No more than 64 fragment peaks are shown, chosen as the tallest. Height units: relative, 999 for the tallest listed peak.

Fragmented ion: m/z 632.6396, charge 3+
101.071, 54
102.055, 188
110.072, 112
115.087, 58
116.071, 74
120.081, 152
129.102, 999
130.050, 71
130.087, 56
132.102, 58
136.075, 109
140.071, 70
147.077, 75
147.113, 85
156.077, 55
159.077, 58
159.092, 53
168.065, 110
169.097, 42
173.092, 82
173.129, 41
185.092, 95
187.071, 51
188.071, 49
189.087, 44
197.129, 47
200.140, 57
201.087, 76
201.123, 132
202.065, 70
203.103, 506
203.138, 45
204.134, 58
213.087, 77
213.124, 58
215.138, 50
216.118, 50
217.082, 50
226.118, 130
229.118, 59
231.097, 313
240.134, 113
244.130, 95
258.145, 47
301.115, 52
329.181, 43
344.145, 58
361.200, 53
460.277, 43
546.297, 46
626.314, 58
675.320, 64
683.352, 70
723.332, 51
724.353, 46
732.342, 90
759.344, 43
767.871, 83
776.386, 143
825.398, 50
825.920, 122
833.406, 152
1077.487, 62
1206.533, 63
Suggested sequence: TENGEYSRQLEEKEAL
Certainty: moderate, 80%
Runners-up: TENGEFTRQLEEKDSL, very weak, 10%
Neutral mass: 1894.897 Da
Fragment matches under the best match:
* 101.071 = immonium Q
* 102.055 = immonium E
* 132.102 = y1
* 136.075 = immonium Y
* 203.103 = a2
* 203.138 = y2
* 213.087 = b2-18
* 231.097 = b2
* 301.115 = internal ENG
* 329.181 = internal KEA
* 460.277 = y4
* 683.352 = y11^2
* 767.871 = y13-17^2
* 776.386 = y13^2
* 833.406 = y14^2

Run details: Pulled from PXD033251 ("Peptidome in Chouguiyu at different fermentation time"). The sample derives from Siniperca chuatsi. Protease digestion: not performed. Instrument: Q Exactive HF, HCD.